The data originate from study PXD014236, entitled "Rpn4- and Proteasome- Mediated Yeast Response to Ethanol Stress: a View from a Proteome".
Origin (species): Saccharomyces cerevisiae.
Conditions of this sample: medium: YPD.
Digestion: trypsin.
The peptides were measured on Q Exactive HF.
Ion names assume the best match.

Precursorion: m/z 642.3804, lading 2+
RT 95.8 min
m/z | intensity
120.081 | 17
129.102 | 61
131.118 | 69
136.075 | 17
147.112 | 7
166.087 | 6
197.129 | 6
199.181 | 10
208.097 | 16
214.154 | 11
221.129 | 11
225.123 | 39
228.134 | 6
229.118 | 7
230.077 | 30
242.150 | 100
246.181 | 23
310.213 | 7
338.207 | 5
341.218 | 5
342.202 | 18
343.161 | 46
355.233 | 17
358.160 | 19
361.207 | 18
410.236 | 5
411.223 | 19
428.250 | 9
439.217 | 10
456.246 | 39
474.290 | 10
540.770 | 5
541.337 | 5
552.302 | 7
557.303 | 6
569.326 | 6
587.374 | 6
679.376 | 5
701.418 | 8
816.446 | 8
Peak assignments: 246.181 = y2; 361.207 = y3; 474.290 = y4; 587.374 = y5; 701.418 = y6; 816.446 = y7; 242.150 = b2; 355.233 = b3; 225.123 = b2-NH3; 338.207 = b3-NH3; 679.376 = b6-H2O; 214.154 = a2; 341.218 = internal NLL; 342.202 = internal LID; 343.161 = internal IDN; 456.246 = internal LIDN
Top candidate: IQLIDNLLDKV
Assignment confidence: confident
Alternative assignments: none
Modified residues: none; Mass error: -2.7 ppm; Matched intensity: 50%; Backbone bonds with an ion: 8 of 10; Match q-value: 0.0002; Protein match: Phosphoglycerate kinase (PGK1, P00560); Protein positions: 219-229; Species: Saccharomyces cerevisiae; Neutral mass: 1282.746 Da; Peptide ends: one end was not made by the enzyme